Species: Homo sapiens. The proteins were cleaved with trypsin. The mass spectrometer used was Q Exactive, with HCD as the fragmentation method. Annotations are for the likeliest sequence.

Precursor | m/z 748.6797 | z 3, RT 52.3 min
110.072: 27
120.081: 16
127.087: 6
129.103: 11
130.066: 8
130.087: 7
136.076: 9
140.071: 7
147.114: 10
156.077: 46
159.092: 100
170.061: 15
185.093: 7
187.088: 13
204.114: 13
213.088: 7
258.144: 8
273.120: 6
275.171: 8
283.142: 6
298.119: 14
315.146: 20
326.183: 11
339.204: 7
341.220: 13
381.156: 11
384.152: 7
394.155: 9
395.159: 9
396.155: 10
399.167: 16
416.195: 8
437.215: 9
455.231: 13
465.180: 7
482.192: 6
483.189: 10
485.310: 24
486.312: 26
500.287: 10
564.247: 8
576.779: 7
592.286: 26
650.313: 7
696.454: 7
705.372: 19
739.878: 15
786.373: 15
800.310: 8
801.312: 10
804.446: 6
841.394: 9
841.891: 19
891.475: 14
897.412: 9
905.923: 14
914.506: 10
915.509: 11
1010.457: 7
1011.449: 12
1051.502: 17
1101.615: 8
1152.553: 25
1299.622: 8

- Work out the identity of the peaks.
  110.072 imm(H) | 120.081 imm(F) | 156.077 y1 | 159.092 imm(W) | 213.088 b2-H2O | 273.120 internal GNT | 315.146 internal WQ | 326.183 y3 | 399.167 b3-H2O | 416.195 internal TWQ | 437.215 y4-H2O | 455.231 y4 | 576.779 y10(2+) | 592.286 y5 | 650.313 y11(2+) | 705.372 y6 | 786.373 y14(2+) | 804.446 y7 | 841.394 y15-H2O(2+) | 841.891 y15-NH3(2+) | 891.475 y8 | 905.923 y16-NH3(2+) | 1051.502 y9 | 1152.553 y10 | 1299.622 y11

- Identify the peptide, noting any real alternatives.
  ETWQQGNTFTC(cam)SVLHEGLH
Assignment confidence: 99%
Other possibilities: -

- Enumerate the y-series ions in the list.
  y1, y3, y4, y5, y6, y7, y8, y9, y10, y11 and y14.

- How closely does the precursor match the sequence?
  Theoretical m/z = 748.6761, thus error = +4.8 ppm.